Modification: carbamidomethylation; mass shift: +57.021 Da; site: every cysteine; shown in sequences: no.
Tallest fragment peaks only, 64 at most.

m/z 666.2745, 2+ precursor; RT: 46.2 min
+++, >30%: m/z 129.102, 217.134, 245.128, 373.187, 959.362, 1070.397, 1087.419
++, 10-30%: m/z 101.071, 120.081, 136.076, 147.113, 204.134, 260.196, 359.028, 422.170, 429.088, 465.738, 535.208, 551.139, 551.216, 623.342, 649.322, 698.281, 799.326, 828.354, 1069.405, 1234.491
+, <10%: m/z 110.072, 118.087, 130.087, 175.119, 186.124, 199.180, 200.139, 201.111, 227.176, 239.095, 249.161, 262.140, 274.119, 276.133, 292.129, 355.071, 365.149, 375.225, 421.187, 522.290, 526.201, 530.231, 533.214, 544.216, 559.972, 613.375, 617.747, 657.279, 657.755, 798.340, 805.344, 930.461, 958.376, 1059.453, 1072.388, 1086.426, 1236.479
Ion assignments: 217.134 [a2] | 245.128 [b2] | 1087.419 [y9] | 1070.397 [y9-NH3] | 129.102 [y1-H2O] | 120.081 [immonium F] | 1234.491 [y10] | 147.113 [y1] | 204.134 [y2] | 535.208 [y9-H2O²⁺] | 1069.405 [y9-H2O] | 657.755 [p-NH3²⁺] | 130.087 [y1-NH3] | 958.376 [y8] | 617.747 [y10²⁺] | 544.216 [y9²⁺] | 798.340 [y7] | 421.187 [y4] | 186.124 [y2-H2O]
Shortlist:
1. PFQ(deam)CTFEGCGK	99%
Chemical formula: C57H82N14O19S2
Share of listed intensity explained: 46%
Order taken from the database: T5-E7, G8-C9

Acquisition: The sample originates from Homo sapiens. Sample conditions: strain: U2OS; treatment: untreated; time: 0 h; extract: His10-SUMO-2 conjugate purification (denaturing). The digesting enzyme was trypsin. The experiment used HCD for fragmentation.